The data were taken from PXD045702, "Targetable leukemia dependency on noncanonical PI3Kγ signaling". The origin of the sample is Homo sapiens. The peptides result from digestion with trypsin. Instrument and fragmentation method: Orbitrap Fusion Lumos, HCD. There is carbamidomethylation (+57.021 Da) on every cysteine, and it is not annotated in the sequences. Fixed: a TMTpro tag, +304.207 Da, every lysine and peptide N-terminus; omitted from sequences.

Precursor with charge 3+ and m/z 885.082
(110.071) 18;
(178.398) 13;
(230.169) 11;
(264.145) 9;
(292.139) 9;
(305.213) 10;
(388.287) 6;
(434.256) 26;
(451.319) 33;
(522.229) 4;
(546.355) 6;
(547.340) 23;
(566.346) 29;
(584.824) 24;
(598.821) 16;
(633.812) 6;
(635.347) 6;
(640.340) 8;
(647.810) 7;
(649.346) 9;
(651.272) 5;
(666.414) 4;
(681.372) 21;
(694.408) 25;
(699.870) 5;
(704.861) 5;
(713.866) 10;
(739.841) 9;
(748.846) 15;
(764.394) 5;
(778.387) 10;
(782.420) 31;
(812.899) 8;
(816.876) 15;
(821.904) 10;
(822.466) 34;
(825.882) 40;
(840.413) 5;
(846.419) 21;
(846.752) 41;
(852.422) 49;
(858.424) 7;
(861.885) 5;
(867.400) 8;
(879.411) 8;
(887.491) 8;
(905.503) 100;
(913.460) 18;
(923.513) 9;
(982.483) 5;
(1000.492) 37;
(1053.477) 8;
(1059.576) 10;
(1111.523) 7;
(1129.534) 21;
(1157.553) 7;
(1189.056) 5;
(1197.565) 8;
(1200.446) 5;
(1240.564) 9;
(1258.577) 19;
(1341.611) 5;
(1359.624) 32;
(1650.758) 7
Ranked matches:
1) ELFQT[Phospho]PGHTEESMTDDK [99%]
Modified residues: phosphorylation on T5 | Share of listed intensity explained: 77% | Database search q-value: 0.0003 | Precursor neutral mass: 2652.224 Da | Stretches of unproven order: P6-G7
Peak assignments: b5-H3PO4 905.503; precursor-H3PO4^3 852.422; y12^2 825.882; y6 1000.492; b4 822.466; y1 451.319; y9 1359.624; y4 782.420; y2 566.346; b1 434.256; b3 694.408; b2 547.340; y7 1129.534; y3 681.372; y8 1258.577; imm. H 110.071; y5 913.460; b8-H3PO4^2 598.821; y12-H2O^2 816.876; y10^2 748.846; b11-H3PO4^2 778.387; b7-H3PO4 1059.576; whole tag 305.213; b10-H3PO4^2 713.866; b12-H3PO4^2 821.904; b9-H3PO4^2 649.346; int. PGH 292.139; y10-H2O^2 739.841; y8-H2O 1240.564; y13-H3PO4^2 867.400; precursor-NH3^3 879.411; y12 1650.758; b7 1157.553; b8^2 647.810; y7-H2O 1111.523; int. PGHTEE 651.272; b12-H2O^2 861.885; y9-H2O 1341.611; y6-H2O 982.483; int. PGHTE 522.229; a3 666.414